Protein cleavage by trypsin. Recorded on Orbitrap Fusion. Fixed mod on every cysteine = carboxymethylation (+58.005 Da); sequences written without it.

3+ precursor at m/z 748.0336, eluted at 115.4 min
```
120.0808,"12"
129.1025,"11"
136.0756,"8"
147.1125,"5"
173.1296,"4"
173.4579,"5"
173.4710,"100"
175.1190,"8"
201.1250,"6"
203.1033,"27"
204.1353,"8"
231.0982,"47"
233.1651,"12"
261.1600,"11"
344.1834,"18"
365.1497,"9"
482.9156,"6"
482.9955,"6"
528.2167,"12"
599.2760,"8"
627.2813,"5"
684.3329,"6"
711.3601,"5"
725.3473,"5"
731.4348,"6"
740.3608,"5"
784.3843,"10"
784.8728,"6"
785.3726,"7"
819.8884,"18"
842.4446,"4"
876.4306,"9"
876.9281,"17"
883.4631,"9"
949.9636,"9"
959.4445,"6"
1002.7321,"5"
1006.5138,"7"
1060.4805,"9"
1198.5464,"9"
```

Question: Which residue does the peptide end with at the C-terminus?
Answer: Lysine (K).

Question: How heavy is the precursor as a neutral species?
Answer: Computed: 2241.079 Da. Method: (m/z − 1.00728) × 3.

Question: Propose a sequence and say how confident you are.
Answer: TELFIAAEGIHTGQFVYCGK 99%

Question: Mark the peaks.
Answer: y1 at 147.1125, y2 at 204.1353, y3 at 365.1497, y4 at 528.2167, y5 at 627.2813, y8 at 959.4445, y9 at 1060.4805, y10(2+) at 599.2760, y12(2+) at 684.3329, y15(2+) at 819.8884, y16(2+) at 876.4306, y17(2+) at 949.9636, y18(2+) at 1006.5138, b2 at 231.0982, b3 at 344.1834, y1-H2O at 129.1025, a2 at 203.1033, internal LF-CO at 233.1651, internal LF at 261.1600, immonium F at 120.0808, immonium Y at 136.0756, y16(2+) iso1 at 876.9281

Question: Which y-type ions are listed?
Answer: y1, y2, y3, y4, y5, y8, y9, y10, y12, y15, y16, y17 and y18.

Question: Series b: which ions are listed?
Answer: b2 and b3.